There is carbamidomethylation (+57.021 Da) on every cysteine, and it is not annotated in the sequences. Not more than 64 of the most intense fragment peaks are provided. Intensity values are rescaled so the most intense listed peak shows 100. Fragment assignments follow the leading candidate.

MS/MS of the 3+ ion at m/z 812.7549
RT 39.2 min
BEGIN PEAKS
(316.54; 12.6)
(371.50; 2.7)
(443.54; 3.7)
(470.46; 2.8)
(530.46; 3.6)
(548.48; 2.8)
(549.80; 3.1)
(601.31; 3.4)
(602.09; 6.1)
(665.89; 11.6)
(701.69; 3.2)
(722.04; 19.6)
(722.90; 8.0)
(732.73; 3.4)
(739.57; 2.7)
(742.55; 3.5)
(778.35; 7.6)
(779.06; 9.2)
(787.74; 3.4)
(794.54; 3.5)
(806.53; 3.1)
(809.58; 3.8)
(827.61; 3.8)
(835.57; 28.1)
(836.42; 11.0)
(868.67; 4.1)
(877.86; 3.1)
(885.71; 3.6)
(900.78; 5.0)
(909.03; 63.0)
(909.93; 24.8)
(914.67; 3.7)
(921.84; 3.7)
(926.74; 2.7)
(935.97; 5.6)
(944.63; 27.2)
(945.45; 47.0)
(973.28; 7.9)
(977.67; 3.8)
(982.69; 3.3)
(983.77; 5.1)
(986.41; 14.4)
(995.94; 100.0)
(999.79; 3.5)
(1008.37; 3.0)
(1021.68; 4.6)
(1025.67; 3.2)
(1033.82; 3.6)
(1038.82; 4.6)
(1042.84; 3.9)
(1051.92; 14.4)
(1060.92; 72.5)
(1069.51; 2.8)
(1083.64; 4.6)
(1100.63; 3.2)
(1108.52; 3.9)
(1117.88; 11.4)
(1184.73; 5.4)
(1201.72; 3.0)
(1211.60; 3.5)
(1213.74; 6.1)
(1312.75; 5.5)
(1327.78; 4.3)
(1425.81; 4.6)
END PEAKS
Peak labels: 995.94 -> y19++, 1060.92 -> y20++, 909.03 -> y17++, 945.45 -> y18++, 722.04 -> y14++, 1051.92 -> y20-H2O++, 986.41 -> y9, 1117.88 -> y21++, 885.71 -> y8, 1100.63 -> y11, 1201.72 -> y12
Putative peptide: SDLMTAFN(deam)IIQTGGTPSLISGRR [35%]; alternatively SDLMTAFNIIQ(deam)TGGTPSLISGRR [20%]; alternatively other [45%]
Observed mass: 2435.243 Da

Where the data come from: Conditions of this sample: run type: fraction series; organism: Candidatus Nanohaloarchaeum antarcticus with Halorubrum lacusprofundi (enrichment co-culture); material: cells (whole cell protein extract); extract: SDS-PAGE gel slice, in-gel trypsin digest; fraction: gel slice below 52 kDa. Proteins were subjected to digestion with trypsin. MS used: Orbitrap Fusion Lumos. Fragment tolerance: 0.5 m/z.